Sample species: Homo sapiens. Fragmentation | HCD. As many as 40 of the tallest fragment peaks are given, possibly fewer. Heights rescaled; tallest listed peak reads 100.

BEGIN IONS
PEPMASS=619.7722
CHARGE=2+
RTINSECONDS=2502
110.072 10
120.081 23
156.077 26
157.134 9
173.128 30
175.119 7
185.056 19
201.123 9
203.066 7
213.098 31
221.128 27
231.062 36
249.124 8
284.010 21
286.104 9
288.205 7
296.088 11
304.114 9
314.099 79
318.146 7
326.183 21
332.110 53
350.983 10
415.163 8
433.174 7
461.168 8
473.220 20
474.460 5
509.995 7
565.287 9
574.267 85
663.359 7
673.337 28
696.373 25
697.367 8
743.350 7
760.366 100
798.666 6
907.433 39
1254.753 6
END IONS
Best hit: DDTFSVTM[Oxidation]LGH (0.99)
Mods: oxidation on M8; Molecular formula: C52H79N13O20S; Calculated mass: 1237.5285 Da; Precursor mass error: +1.1 ppm; Matched intensity: 81%; Bond coverage: 9 of 10; Taxon: Homo sapiens; Measured neutral mass: 1237.530 Da; Order not fixed by the main ion series: none
Annotation:
immonium H 110.072
immonium F 120.081
y1 156.077
int(VT-CO) 173.128
int(VT) 201.123
a2 203.066
y2 213.098
int(TF-CO) 221.128
b2 231.062
int(TF) 249.124
a3 304.114
b3-H2O 314.099
int(M[Oxidation]LG) 318.146
y3 326.183
b3 332.110
b4-H2O 461.168
y4 473.220
y5 574.267
y6 673.337
y7-CH4SO 696.373
y7 760.366
y8 907.433